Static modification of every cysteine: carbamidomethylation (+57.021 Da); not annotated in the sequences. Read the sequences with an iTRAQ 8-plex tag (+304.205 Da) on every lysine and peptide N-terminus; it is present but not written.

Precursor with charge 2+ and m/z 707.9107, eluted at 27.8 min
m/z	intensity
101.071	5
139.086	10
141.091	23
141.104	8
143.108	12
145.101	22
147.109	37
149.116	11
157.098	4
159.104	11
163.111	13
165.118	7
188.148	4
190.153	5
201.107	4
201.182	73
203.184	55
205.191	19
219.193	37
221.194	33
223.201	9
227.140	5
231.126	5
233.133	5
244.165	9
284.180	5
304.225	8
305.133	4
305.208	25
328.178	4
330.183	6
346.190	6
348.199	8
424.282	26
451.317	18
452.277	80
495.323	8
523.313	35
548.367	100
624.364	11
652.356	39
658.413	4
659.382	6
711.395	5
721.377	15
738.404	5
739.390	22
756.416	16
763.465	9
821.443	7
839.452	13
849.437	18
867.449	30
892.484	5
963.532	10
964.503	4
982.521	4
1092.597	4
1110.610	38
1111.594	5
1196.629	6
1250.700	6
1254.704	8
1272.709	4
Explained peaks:
| m/z | ion |
|---|---|
| 101.07 | imm(Q) |
| 424.28 | a1 |
| 451.32 | y1 |
| 452.28 | b1 |
| 495.32 | a2 |
| 523.31 | b2 |
| 548.37 | y2 |
| 624.36 | a3 |
| 652.36 | b3 |
| 658.41 | y3-H2O |
| 711.40 | a4 |
| 721.38 | b4-H2O |
| 739.39 | b4 |
| 763.47 | y4 |
| 839.45 | a5 |
| 849.44 | b5-H2O |
| 867.45 | b5 |
| 892.48 | y5 |
| 963.53 | y6 |
| 964.50 | b6 |
Best hit: FAESQPK
How sure: firm
Lower-ranked matches: none close
Modified residues: only the fixed ones | Molecular formula: C50[13C]14H103N15[15N]2O18 | Monoisotopic mass: 1413.8077 Da | Mass error: -0.6 ppm | Share of listed intensity explained: 43%

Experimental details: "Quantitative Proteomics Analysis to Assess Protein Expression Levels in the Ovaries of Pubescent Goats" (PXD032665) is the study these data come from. Source species: Capra hircus. The enzyme used for digestion was trypsin. What were the spectra measured on? Q Exactive HF.